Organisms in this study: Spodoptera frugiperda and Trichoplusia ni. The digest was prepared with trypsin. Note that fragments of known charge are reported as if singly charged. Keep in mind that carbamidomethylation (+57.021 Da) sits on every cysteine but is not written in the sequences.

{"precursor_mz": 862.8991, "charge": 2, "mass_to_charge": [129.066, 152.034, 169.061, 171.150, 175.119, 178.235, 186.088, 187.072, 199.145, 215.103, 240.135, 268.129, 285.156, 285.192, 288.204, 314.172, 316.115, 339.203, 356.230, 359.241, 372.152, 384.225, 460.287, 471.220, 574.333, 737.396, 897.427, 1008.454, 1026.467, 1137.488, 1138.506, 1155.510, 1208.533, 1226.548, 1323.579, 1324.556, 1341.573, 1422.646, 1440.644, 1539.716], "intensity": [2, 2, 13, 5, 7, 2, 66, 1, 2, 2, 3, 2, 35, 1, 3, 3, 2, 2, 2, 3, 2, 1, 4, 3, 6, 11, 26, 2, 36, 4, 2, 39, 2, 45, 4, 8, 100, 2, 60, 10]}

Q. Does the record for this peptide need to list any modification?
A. No modification to report.

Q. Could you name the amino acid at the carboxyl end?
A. R, that is, arginine.

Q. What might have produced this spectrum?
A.
* GQVVDAEECYNTALR - 99%

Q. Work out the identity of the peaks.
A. 169.061 (b2-NH3); 171.150 (VV-CO internal); 175.119 (y1); 186.088 (b2); 187.072 (DA internal); 199.145 (VV internal); 215.103 (VD internal); 268.129 (b3-NH3); 285.156 (b3); 288.204 (y2); 314.172 (VVD internal); 316.115 (DAE internal); 356.230 (a4); 359.241 (y3); 384.225 (b4); 460.287 (y4); 574.333 (y5); 737.396 (y6); 897.427 (y7); 1008.454 (y8-H2O); 1026.467 (y8); 1155.510 (y9); 1208.533 (y10-H2O); 1226.548 (y10); 1324.556 (y11-NH3); 1341.573 (y11); 1422.646 (y12-H2O); 1440.644 (y12); 1539.716 (y13)

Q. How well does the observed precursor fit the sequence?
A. Theory gives m/z 862.8991; the error is then +0.1 ppm.

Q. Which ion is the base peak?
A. The annotation at m/z 1341.573 is y11, which stands for the last 11 residues (DAEECYNTALR), charge 1+.

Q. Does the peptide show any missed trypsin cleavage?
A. Zero missed sites.

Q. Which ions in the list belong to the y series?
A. y1, y2, y3, y4, y5, y6, y7, y8, y9, y10, y11, y12 and y13.